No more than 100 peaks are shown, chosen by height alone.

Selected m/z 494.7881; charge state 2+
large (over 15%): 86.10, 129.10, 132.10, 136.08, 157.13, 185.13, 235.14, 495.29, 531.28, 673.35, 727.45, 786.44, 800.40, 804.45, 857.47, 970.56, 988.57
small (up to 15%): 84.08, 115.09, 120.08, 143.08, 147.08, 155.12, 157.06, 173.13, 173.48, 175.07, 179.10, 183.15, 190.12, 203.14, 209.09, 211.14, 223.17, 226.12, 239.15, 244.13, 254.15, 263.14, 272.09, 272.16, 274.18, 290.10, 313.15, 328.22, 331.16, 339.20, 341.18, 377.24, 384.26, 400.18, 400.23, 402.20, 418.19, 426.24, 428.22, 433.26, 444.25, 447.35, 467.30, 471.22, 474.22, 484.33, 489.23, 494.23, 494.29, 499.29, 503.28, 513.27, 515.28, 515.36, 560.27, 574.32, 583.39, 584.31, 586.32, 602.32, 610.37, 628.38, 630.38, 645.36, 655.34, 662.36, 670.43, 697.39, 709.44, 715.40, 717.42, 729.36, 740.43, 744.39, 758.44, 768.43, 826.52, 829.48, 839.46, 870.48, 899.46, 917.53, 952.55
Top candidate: ALSSDKIAAL (confidence 99%)
Modifications: none; Elemental formula: C43H77N11O15; Share of listed intensity explained: 59%; Source protein: COMM domain-containing protein 8 (COMMD8, Q9NX08); Protein's organism: Homo sapiens; Precursor neutral mass: 987.562 Da
Peak identities:
imm. K-NH3: 84.08
imm. L/I: 86.10
internal-AA-CO: 115.09
y(1): 132.10
internal-AA: 143.08
internal-SS-CO: 147.08
internal-SS-H2O: 157.06
a(2): 157.13
internal-SS: 175.07
b(2): 185.13
y(2): 203.14
internal-DK: 244.13
b(3)-H2O: 254.15
internal-SSD-H2O: 272.09
b(3): 272.16
y(3): 274.18
internal-SSD: 290.10
internal-SDK-H2O: 313.15
internal-SDK: 331.16
b(4)-H2O: 341.18
internal-KIAA: 384.26
internal-SSDK: 418.19
internal-SDKI: 444.25
b(5): 474.22
y(5): 515.36
a(6): 574.32
b(6)-H2O: 584.31
b(6): 602.32
y(6): 630.38
b(7)-H2O: 697.39
b(7): 715.40
y(7): 717.42
a(8): 758.44
b(8)-H2O: 768.43
b(8): 786.44
y(8): 804.45
a(9): 829.48
b(9)-H2O: 839.46
b(9): 857.47
y(9): 917.53
precursor: 988.57

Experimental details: Material from Homo sapiens was analysed. Experimental condition: run type: fraction series; strain: SK-N-MC expressing HLA-A*02:01; material: cells; health: Ewing sarcoma; treatment: untreated; extract: HLA class I peptides (bb7.2 immunoprecipitation); fraction: 9. Protease: none. Measured on Orbitrap Fusion.